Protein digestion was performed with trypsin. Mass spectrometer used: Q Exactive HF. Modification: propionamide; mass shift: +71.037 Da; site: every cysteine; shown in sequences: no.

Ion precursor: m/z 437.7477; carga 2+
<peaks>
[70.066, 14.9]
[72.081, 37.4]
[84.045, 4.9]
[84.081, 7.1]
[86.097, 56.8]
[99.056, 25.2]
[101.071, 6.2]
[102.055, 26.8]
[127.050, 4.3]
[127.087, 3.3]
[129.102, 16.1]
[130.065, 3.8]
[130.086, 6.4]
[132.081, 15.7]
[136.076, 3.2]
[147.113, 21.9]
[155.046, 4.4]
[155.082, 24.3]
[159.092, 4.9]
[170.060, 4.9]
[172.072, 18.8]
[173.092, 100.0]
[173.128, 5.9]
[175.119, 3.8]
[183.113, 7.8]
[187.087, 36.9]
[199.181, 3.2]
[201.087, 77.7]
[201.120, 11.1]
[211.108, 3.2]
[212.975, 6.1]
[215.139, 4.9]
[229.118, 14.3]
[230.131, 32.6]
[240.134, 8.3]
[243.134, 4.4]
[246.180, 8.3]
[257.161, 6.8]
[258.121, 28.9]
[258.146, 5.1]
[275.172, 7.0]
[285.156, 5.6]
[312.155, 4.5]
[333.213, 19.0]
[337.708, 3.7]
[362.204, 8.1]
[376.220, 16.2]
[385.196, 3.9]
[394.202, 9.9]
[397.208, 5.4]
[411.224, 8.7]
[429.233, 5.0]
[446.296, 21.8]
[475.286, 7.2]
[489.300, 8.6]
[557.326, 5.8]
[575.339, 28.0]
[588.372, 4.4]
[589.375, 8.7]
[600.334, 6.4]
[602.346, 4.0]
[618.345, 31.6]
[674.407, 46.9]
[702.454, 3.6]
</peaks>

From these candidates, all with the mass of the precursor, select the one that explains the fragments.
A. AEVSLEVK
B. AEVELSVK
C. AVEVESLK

B, which is AEVELSVK. Matched b and y ion counts: 6 for A, 8 for B and 2 for C.

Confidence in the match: confident, 99%
What each peak is:
- 173.092: a2
- 201.087: b2
- 86.097: imm L/I
- 674.407: y6
- 72.081: imm V
- 575.339: y5
- 102.055: imm E
- 147.113: y1
- 446.296: y4
- 333.213: y3
- 129.102: y1-H2O
- 229.118: int(EV)
- 246.180: y2
- 84.081: imm K-NH3
- 130.086: y1-NH3
- 557.326: y5-H2O
- 429.233: p-NH3^2
- 84.045: imm E-H2O
- 215.139: y4-NH3^2
- 243.134: int(EL)
- 337.708: y6^2
- 211.108: int(EV-H2O)